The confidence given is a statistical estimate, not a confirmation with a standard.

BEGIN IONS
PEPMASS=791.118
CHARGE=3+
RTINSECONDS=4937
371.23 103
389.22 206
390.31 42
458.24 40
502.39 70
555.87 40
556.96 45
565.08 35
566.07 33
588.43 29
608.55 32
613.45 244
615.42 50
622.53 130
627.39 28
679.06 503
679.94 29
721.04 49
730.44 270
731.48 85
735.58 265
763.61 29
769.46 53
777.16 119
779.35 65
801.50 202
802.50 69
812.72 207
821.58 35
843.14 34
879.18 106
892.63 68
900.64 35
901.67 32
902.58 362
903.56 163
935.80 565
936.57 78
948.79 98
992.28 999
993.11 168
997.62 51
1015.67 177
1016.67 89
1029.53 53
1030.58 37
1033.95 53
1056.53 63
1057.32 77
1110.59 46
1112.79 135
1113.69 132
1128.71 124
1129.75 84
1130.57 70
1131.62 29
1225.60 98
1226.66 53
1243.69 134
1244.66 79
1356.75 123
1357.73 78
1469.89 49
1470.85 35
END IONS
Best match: TGEGIDTLLETIILTADILELK (fairly high)
PTMs: none
Matched intensity: 83%
Bond coverage: 11 of 21
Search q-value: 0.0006
From protein: Translation initiation factor IF-2 (infB, A0A1M6CDV7)
Protein positions: 658-679
Neutral mass: 2370.332 Da
Explained peaks:
371.23: y_3-H2O
389.22: y_3
390.31: y_3 iso1
458.24: b_5
502.39: y_4
556.96: b_11-H2O^2+
613.45: b_12-H2O^2+
615.42: y_5
622.53: b_12^2+
679.06: b_13^2+
730.44: y_6
731.48: y_6 iso1
735.58: b_14^2+
769.46: b_8-H2O
777.16: b_15-H2O^2+
801.50: y_7
802.50: y_7 iso1
812.72: b_16-H2O^2+
821.58: b_16^2+
879.18: b_17^2+
902.58: y_8
903.56: y_8 iso1
935.80: b_18^2+
948.79: y_17-H2O^2+
992.28: b_19^2+
997.62: y_9-H2O
1015.67: y_9
1016.67: y_9 iso1
1029.53: b_10
1030.58: b_10 iso1
1056.53: b_20^2+
1128.71: y_10
1129.75: y_10 iso1
1225.60: b_12-H2O
1226.66: b_12-H2O iso1
1243.69: b_12
1244.66: b_12 iso1
1356.75: b_13
1357.73: b_13 iso1
1469.89: b_14
1470.85: b_14 iso1

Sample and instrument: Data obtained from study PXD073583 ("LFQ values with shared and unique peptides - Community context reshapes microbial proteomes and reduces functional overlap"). The sample: medium: YCFA medium. The proteins were cleaved with trypsin. Fragmentation used: CID. Fragment masses are of low resolution, good to about 0.5 m/z.